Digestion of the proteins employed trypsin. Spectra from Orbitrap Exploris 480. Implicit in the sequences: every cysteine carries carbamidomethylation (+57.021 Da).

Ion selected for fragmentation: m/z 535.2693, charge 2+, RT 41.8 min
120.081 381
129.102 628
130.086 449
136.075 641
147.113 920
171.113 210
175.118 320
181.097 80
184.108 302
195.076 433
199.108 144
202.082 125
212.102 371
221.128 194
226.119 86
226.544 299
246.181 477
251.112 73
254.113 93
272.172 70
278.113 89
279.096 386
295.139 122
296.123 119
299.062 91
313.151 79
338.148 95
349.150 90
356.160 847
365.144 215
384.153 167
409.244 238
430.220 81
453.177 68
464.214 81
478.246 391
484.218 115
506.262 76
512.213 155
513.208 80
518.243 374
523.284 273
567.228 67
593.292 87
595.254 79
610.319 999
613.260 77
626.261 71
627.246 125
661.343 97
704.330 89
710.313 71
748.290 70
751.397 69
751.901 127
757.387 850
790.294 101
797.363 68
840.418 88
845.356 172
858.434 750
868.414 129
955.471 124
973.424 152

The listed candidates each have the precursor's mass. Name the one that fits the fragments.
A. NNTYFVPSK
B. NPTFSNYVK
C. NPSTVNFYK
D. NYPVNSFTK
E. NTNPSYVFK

Chosen: B (NPTFSNYVK). Count of matched b and y ions: 3 for A, 10 for B, 5 for C, 4 for D and 3 for E.

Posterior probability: 99%
Peaks accounted for: y5 at 610.319; y1 at 147.113; y6 at 757.387; y7 at 858.434; Y immonium at 136.075; y1-H2O at 129.102; y2 at 246.181; y1-NH3 at 130.086; b2-NH3 at 195.076; y8 2+ at 478.246; F immonium at 120.081; b2 at 212.102; a2 at 184.108; y4 at 523.284; y3 at 409.244; int(SNY) at 365.144; int(PT-CO) at 171.113; int(FSNY) at 512.213; int(PT) at 199.108; int(SN) at 202.082; b3-H2O at 295.139; b3-NH3 at 296.123; int(FSN) at 349.150; int(NY) at 278.113; y7-H2O at 840.418; y5-NH3 at 593.292; int(SNYV) at 464.214; int(PT-H2O) at 181.097; b3 at 313.151; y4-NH3 at 506.262; int(PTFSNY) at 710.313